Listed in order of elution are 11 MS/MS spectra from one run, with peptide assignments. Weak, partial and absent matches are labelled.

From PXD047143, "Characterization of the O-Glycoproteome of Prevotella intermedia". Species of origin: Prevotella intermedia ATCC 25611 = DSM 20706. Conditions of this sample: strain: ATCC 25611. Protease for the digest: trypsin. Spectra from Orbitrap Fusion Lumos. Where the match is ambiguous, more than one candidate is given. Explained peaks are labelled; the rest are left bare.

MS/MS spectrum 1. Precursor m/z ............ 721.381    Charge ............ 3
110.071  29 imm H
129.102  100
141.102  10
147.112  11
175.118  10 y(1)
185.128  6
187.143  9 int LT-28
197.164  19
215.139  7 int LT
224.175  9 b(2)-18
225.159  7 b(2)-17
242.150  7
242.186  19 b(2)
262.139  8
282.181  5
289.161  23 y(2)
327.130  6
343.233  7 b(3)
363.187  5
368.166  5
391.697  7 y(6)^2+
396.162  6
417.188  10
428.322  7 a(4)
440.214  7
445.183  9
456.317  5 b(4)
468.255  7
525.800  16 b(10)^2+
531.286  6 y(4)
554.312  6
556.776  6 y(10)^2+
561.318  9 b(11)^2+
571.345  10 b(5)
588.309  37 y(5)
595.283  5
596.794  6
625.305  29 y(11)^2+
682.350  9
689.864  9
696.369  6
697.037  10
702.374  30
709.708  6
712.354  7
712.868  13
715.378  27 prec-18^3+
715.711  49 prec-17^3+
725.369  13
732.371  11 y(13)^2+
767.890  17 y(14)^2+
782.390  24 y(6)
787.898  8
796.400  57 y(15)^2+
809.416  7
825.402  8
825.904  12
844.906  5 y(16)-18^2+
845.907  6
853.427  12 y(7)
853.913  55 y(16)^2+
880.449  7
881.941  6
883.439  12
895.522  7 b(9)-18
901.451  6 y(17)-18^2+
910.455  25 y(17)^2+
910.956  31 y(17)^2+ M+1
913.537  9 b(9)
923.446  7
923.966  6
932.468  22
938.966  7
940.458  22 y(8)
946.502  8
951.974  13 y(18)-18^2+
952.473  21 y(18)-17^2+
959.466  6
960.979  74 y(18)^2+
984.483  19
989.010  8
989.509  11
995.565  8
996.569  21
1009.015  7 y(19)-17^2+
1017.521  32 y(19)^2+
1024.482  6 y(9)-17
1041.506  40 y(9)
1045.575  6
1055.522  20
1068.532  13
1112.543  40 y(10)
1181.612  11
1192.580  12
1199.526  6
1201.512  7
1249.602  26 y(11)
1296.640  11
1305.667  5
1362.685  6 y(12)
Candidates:
#1 KLTLDGATIHATSAH(+57.02)GLENR (moderate)

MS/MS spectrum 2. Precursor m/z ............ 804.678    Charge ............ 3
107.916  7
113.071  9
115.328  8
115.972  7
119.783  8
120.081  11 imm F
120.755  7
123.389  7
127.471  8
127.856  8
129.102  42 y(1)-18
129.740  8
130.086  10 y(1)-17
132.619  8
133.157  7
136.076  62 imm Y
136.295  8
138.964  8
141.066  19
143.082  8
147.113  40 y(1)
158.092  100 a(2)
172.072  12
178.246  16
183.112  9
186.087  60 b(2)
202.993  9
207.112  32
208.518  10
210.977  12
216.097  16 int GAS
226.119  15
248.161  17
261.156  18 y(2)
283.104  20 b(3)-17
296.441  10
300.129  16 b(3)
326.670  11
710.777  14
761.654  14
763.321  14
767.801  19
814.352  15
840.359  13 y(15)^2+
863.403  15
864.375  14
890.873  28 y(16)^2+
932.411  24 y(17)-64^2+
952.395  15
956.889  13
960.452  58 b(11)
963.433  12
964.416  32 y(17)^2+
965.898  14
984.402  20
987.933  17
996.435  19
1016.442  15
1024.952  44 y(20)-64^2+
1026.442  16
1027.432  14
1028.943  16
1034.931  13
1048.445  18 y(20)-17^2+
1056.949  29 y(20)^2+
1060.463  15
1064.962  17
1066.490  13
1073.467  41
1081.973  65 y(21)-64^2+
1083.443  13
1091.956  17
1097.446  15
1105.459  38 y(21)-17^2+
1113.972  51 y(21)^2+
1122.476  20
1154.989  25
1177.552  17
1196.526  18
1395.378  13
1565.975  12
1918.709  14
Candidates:
#1 NANGGAFTVGASYQNNDM(+15.99)TIANK with a calcium ion in place of two protons (+37.947 Da) (unlocalised) (weak)

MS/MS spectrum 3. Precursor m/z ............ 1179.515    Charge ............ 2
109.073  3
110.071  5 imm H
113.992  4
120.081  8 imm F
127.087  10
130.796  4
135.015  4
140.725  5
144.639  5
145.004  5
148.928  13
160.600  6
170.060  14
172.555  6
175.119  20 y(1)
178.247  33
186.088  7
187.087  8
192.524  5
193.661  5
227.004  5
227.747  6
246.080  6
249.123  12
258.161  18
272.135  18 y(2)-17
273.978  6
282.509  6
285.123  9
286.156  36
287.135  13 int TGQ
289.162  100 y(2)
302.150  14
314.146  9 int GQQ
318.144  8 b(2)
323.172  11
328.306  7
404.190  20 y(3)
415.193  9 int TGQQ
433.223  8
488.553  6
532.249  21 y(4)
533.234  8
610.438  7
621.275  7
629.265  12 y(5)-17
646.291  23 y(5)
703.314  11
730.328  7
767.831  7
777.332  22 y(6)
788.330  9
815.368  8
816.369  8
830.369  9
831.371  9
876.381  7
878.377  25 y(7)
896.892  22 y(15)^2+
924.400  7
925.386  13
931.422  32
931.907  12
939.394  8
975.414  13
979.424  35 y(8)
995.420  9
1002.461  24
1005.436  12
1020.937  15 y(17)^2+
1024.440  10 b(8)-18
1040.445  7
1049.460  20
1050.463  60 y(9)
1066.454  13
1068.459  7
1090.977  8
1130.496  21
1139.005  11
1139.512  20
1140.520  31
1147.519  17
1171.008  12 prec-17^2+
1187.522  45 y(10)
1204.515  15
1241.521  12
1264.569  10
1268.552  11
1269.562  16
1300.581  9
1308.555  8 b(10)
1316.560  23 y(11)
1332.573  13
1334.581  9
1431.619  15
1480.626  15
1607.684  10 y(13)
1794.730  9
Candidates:
#1 VW(+31.99)FTGQQYEHATTMNQDNR (moderate)

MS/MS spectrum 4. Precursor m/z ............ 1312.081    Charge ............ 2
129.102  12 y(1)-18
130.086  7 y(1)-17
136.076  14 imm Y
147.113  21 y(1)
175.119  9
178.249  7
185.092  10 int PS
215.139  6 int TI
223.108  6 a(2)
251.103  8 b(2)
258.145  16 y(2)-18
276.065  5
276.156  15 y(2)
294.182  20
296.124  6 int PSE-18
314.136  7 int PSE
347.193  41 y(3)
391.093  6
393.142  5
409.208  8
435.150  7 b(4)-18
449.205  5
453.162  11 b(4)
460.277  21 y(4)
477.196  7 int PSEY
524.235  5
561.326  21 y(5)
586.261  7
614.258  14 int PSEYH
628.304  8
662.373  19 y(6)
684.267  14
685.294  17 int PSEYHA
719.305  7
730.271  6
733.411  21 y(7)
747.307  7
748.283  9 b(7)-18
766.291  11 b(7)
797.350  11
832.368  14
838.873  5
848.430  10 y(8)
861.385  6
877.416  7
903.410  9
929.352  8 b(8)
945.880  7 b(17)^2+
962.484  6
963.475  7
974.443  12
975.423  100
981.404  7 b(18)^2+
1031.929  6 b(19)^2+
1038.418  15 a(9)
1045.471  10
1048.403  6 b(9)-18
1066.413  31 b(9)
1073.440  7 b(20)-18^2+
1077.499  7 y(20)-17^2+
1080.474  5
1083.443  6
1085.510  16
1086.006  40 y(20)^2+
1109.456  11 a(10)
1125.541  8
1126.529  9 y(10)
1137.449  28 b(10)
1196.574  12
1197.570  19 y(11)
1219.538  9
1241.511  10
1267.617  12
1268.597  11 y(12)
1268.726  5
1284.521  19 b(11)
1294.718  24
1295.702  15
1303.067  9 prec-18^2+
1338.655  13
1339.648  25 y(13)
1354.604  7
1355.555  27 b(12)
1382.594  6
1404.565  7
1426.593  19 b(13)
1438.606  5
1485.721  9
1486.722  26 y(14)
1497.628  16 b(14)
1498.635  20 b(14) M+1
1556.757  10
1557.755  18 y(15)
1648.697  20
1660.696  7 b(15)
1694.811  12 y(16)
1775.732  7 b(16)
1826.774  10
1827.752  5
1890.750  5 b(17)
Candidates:
#1 YSSDPSEYHAFAAAYN(+0.98)DATTIAEK (very strong)

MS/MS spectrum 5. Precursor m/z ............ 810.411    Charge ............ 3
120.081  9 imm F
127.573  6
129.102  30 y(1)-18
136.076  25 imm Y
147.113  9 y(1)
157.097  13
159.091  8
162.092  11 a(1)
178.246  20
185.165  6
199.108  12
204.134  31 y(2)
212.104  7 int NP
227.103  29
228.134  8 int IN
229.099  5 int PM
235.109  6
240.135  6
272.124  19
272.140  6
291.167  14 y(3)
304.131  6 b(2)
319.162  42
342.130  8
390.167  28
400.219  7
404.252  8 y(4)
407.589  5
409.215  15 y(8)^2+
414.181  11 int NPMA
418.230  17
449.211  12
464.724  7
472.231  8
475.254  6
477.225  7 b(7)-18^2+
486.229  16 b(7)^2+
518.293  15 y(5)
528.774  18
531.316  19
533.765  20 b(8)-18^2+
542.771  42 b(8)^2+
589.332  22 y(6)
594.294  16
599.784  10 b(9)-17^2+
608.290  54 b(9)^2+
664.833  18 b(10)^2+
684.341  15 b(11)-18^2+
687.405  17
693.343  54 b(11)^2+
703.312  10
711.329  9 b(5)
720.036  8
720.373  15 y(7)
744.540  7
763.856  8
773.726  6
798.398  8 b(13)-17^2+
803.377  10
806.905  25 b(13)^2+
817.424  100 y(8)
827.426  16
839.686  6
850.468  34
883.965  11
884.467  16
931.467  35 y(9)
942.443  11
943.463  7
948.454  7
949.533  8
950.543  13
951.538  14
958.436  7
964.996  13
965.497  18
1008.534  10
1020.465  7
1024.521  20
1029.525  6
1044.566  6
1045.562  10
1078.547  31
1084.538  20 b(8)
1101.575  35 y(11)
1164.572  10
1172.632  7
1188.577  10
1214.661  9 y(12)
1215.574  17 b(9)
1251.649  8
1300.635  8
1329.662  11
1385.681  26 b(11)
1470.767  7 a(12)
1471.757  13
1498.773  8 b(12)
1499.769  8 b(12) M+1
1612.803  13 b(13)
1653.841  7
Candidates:
#1 (+42.01)-FNNHRPYLMLGINPMANLSGK (moderate)

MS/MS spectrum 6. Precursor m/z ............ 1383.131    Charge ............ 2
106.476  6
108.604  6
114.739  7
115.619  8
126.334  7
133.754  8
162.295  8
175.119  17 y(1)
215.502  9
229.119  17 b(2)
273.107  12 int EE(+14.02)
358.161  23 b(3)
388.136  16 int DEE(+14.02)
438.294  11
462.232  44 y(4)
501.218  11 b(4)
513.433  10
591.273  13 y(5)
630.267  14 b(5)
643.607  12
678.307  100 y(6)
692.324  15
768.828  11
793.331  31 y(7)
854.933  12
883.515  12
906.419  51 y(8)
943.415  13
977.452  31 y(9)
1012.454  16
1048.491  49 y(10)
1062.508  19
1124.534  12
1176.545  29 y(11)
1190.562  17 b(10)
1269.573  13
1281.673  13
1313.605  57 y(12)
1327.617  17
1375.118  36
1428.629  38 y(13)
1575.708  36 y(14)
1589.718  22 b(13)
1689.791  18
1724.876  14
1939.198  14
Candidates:
#1 LDEE(+14.02)ELGNYLFDHQAALDSEGTER (moderate)

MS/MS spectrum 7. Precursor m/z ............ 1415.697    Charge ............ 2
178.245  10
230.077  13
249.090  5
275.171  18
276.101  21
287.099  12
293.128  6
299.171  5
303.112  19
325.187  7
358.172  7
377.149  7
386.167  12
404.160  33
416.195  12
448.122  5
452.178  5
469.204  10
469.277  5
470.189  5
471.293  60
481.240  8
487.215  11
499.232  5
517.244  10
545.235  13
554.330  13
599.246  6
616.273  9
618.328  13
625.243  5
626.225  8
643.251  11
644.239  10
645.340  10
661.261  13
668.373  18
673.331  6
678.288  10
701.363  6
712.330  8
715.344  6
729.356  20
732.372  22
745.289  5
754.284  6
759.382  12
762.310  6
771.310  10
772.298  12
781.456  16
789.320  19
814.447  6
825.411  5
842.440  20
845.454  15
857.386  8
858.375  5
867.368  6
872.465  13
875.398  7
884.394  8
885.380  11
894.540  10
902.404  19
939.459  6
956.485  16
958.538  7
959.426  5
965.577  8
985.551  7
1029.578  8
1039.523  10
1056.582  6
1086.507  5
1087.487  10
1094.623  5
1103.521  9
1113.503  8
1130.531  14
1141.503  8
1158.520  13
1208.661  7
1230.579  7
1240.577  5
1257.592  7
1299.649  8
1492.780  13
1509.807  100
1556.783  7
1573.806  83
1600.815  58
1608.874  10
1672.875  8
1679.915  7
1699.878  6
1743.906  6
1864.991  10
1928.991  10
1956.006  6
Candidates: not identified

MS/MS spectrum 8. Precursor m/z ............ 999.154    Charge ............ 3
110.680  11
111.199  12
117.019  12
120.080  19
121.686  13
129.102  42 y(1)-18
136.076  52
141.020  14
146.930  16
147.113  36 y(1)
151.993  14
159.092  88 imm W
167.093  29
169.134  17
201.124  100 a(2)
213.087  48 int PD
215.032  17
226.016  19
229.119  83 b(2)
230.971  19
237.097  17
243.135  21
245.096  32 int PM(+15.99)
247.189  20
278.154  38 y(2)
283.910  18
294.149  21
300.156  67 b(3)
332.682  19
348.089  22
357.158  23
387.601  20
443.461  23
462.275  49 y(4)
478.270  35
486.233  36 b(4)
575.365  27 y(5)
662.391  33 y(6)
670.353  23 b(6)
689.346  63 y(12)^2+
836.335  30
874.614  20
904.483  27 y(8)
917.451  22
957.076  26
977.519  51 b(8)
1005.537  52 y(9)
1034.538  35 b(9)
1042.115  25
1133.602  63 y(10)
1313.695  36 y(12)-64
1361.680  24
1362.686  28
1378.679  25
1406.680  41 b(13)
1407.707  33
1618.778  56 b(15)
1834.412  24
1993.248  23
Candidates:
#1 DLAWIALH(+57.02)GPMGSPDPM(+15.99)QTNQSIAIMK (moderate)

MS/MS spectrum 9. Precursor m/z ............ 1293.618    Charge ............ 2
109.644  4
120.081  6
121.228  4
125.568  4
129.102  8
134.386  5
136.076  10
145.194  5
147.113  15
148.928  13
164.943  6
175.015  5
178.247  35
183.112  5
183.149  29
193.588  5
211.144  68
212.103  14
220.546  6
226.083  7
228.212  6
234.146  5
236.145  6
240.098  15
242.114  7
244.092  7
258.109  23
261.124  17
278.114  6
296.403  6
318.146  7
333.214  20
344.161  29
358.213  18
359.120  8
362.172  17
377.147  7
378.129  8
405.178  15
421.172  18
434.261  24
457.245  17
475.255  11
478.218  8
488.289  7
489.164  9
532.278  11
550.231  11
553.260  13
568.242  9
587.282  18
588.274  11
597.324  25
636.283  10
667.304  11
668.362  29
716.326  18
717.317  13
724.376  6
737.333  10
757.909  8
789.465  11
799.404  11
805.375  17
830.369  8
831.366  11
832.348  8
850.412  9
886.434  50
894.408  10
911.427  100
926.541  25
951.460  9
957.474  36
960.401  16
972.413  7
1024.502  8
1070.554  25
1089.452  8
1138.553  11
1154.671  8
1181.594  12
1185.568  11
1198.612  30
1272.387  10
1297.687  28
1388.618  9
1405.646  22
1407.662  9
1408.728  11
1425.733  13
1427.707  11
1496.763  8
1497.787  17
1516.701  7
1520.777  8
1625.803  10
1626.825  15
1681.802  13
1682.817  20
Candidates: none found

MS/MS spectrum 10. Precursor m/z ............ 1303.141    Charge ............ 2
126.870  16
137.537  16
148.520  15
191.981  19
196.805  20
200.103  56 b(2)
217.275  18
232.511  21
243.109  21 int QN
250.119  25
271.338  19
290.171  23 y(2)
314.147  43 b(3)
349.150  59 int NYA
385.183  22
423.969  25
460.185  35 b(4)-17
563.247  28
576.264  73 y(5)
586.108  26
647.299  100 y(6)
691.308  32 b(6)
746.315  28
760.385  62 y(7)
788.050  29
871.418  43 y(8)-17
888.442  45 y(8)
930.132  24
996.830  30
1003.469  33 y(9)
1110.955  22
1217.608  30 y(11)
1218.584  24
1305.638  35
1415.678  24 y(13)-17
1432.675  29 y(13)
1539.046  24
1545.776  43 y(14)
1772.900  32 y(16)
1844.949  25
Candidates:
#1 AQNYAE(+14.02)AANLLQSTLDQLAGNDE(+14.02)K (strong)

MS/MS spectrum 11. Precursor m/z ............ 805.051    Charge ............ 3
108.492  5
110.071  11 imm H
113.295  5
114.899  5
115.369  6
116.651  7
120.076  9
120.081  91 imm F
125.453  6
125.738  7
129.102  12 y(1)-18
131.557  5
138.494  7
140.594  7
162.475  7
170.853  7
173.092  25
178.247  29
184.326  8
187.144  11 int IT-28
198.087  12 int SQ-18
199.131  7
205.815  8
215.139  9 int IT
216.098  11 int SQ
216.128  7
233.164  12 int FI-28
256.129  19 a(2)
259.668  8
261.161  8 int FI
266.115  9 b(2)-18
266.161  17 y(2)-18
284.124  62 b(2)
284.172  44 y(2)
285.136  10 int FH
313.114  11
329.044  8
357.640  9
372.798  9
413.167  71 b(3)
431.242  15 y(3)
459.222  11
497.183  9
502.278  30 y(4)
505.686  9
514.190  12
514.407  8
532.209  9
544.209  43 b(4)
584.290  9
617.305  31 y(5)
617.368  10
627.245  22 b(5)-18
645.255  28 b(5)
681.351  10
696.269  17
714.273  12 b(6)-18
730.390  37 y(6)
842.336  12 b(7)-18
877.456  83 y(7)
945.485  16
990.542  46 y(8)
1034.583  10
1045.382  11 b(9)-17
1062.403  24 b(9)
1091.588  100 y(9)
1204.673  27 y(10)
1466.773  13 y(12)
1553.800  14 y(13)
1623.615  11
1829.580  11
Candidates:
#1 (+26.02)-EQEMTSQSDFITLFIDAFHK (strong)